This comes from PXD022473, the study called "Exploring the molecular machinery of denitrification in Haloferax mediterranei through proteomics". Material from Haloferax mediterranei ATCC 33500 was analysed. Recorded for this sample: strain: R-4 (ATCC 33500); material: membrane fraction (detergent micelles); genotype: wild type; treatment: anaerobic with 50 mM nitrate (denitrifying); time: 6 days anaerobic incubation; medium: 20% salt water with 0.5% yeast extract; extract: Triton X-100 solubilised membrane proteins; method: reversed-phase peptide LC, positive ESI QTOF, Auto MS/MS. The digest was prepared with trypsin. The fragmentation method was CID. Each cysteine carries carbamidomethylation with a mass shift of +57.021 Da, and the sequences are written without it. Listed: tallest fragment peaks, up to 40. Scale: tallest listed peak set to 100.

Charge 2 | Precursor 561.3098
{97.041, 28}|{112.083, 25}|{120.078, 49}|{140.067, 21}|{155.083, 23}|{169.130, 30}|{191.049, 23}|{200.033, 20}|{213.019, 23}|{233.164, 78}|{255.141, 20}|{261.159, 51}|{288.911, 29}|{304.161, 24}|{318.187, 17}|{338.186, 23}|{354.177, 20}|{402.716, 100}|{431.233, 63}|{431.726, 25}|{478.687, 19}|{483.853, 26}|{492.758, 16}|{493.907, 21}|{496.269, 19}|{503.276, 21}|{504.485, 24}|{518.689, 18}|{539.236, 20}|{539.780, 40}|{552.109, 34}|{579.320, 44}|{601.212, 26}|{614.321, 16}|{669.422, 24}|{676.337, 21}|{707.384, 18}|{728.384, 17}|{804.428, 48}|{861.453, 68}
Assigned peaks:
338.19 y2
579.32 y5
707.38 y7
804.43 y8
402.72 y8^2+
861.45 y9
431.23 y9^2+
261.16 b2
318.19 b3
614.32 b7
233.16 a2
354.18 int PGAAG
120.08 imm F
First choice: FLGPGAAGIYR (prob. 99%)
Calculated mass: 1120.6029 Da
Bond coverage: 6 of 10
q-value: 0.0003
From protein: Polysaccharide biosynthesis protein (tp57, I3R4Y7)
Location: 230-240